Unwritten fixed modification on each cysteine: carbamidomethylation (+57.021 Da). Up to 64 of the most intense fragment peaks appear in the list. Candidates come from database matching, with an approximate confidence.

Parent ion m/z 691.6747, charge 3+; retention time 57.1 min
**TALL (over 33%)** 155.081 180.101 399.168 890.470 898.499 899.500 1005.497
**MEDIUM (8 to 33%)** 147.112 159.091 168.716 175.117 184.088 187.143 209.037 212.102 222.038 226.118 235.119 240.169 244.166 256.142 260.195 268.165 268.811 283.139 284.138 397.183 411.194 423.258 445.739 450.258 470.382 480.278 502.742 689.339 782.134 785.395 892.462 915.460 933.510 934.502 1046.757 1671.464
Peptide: LM(+15.99)KPNANPWDPNAQGYLK
Probability correct: 90%
Modifications: oxidation on M2
Elemental formula: C93H141N25O27S
Protein match: Putative monohem cytochrome c (NITMOv2_3641, A0A0K2GGE8)
Protein positions: 223-240
Species: Nitrospira moscoviensis
Ions assigned: 147.112 = y1+, 159.091 = W immonium, 260.195 = y2+, 283.139 = internal PNA, 397.183 = internal PNAN, 399.168 = internal PWD, 411.194 = internal PNAQ, 423.258 = y3+, 445.739 = y8++, 480.278 = y4+, 785.395 = b7+, 890.470 = y8+, 1005.497 = y9+

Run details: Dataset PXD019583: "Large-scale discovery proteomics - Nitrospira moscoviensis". Taxon: Nitrospira moscoviensis. enzyme=trypsin. Instrument = Q Exactive.